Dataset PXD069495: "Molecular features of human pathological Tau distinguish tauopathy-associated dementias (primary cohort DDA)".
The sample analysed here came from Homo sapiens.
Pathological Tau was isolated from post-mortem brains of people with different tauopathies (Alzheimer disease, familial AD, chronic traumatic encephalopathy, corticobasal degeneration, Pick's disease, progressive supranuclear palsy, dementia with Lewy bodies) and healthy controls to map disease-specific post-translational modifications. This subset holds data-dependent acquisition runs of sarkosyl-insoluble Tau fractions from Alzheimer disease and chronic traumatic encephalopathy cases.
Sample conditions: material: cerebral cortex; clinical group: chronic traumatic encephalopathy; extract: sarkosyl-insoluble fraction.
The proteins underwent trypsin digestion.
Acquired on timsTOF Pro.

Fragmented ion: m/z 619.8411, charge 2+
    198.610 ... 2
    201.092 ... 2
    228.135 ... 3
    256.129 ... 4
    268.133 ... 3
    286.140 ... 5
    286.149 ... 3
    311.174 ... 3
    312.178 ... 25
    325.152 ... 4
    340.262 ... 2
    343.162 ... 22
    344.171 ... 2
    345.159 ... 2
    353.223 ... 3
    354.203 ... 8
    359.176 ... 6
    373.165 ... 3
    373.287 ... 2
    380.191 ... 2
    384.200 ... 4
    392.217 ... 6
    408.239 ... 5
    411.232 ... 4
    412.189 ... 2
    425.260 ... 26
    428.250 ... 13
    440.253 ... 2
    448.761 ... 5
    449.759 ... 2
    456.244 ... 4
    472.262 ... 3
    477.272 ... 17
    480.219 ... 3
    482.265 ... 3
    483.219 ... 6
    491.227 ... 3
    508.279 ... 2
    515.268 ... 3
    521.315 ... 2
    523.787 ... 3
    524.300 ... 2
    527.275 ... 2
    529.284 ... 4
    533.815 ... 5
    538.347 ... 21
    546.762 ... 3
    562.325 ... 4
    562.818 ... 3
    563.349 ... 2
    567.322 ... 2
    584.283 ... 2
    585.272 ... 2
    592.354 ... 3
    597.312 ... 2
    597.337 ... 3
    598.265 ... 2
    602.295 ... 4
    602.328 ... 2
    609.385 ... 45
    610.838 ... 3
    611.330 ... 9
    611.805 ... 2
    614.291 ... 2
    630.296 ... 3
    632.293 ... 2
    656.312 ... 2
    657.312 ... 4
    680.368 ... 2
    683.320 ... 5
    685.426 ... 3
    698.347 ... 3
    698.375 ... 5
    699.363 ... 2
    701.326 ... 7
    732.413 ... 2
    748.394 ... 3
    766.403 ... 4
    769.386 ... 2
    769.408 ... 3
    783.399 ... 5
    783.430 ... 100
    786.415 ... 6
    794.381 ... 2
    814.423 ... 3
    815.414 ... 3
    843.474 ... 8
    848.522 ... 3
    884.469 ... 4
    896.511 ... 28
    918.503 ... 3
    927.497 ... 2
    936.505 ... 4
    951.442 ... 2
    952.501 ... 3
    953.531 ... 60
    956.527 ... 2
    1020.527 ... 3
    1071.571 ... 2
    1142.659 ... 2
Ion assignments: 312.178 (y2); 425.260 (y3); 538.347 (y4); 609.385 (y5); 783.430 (y6); 392.217 (y6++); 896.511 (y7); 448.761 (y7++); 953.531 (y8); 477.272 (y8++); 533.815 (y9++); 562.325 (y10++); 286.140 (b3); 343.162 (b4); 456.244 (b5); 630.296 (b6); 701.326 (b7); 927.497 (b9); 408.239 (y3-NH3); 521.315 (y4-NH3); 592.354 (y5-NH3); 766.403 (y6-NH3); 440.253 (y7-NH3++); 936.505 (y8-NH3); 268.133 (b3-H2O); 325.152 (b4-H2O); 683.320 (b7-H2O); 428.250 (a5); 602.295 (a6); 610.838 (prec-H2O++); 611.330 (prec-NH3++); 228.135 (internal GLG); 345.159 (internal GLC(pam)); 359.176 (internal LC(pam)A); 472.262 (internal LC(pam)AL)
Ranked matches:
- DGLGLC(pam)ALIHR | near certain, 99%
Calculated mass: 1237.6601 Da | Precursor mass error: +6.1 ppm | Intensity explained: 70% | Backbone bonds with an ion: 9 of 10 | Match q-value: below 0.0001 | From protein: Alpha-actinin-2 (ACTN2, P35609) | Location: 182-192 | Species: Homo sapiens | Neutral mass: 1237.668 Da | Residues the ladder does not order: H10-R11